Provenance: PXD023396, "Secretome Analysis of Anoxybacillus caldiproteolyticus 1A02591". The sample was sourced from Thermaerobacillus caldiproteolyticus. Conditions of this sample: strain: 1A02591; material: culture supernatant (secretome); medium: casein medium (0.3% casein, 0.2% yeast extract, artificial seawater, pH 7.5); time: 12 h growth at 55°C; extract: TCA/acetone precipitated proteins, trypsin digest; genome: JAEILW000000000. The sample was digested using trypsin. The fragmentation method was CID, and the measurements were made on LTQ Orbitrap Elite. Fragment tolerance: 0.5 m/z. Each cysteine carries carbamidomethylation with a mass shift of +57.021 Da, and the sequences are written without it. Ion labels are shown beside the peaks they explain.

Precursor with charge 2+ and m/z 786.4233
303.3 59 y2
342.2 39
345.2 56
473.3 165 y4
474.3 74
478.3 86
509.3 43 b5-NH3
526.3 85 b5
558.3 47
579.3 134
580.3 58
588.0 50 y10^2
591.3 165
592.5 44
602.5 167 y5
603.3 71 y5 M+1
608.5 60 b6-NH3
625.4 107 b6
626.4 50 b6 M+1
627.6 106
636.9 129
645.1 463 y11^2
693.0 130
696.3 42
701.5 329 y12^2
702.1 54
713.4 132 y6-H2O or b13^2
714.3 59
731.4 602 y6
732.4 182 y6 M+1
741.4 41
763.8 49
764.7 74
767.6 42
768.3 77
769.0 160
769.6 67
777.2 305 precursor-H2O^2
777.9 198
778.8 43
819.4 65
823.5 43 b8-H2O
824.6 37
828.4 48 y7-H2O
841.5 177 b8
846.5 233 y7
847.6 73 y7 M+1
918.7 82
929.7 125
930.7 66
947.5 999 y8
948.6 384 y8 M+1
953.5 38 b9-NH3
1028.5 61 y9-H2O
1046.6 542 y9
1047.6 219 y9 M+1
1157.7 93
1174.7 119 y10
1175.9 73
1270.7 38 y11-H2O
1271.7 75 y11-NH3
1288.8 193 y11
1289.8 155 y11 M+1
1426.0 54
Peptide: GLINQVTDEEGLRK [0.99]
Modifications: none | Calculated monoisotopic mass: 1570.8315 Da | Mass error: +0.4 ppm | Bonds covered: 10 of 13 | Protein match: Tyrosine--tRNA ligase (tyrS, A0A7V9Z4E0) | Protein's organism: Thermaerobacillus caldiproteolyticus | Residues whose order the peaks leave open: G1-L2, G11-L12, R13-K14